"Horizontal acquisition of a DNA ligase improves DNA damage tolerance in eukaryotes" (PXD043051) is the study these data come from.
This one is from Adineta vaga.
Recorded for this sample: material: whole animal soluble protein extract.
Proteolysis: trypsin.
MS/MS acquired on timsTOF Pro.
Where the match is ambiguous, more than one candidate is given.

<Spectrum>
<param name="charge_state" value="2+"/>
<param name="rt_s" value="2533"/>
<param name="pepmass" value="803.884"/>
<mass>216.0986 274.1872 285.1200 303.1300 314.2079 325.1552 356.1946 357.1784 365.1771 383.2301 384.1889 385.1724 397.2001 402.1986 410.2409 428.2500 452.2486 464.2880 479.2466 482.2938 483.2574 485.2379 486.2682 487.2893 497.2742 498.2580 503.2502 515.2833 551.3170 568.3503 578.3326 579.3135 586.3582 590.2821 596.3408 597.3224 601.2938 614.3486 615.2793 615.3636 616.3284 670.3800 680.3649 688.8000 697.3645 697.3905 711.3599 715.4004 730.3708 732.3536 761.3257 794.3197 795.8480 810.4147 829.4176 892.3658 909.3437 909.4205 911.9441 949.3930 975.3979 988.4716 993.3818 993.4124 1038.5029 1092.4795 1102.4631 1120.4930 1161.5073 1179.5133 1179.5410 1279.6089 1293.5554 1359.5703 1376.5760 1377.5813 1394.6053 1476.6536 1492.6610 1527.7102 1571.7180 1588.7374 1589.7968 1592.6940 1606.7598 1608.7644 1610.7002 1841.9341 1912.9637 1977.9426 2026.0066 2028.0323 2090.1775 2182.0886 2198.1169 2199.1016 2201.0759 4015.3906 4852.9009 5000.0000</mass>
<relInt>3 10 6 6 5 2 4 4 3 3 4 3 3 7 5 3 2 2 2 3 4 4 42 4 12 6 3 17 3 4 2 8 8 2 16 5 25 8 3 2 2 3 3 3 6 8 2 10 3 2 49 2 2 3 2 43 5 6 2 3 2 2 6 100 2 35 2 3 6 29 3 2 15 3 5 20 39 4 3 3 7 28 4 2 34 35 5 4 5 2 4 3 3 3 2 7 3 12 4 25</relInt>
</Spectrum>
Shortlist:
  LVTNSVTMC(cam)DPDVR 99%
Molecular formula: C65H111N19O24S2
Monoisotopic mass: 1605.7491 Da
Share of listed intensity explained: 66%
Cleavages seen: 10 of 13
Peak identities: {"216.0986": "int. TN", "274.1872": "y2", "285.1200": "int. TNS-H2O", "303.1300": "int. TNS", "314.2079": "b3", "402.1986": "int. VTNS", "410.2409": "b4-H2O", "428.2500": "b4", "486.2682": "y4", "487.2893": "a5", "497.2742": "b5-H2O", "498.2580": "b5-NH3", "515.2833": "b5", "586.3582": "a6", "596.3408": "b6-H2O", "597.3224": "b6-NH3", "601.2938": "y5", "614.3486": "b6", "688.8000": "y12-H2O(2+)", "697.3905": "b7-H2O", "715.4004": "b7", "761.3257": "y6", "829.4176": "b8-NH3", "892.3658": "y7", "975.3979": "y8-H2O", "993.4124": "y8", "1092.4795": "y9", "1161.5073": "y10-H2O", "1179.5133": "y10", "1293.5554": "y11", "1377.5813": "y12-NH3", "1394.6053": "y12", "1476.6536": "y13-NH3", "1606.7598": "prec"}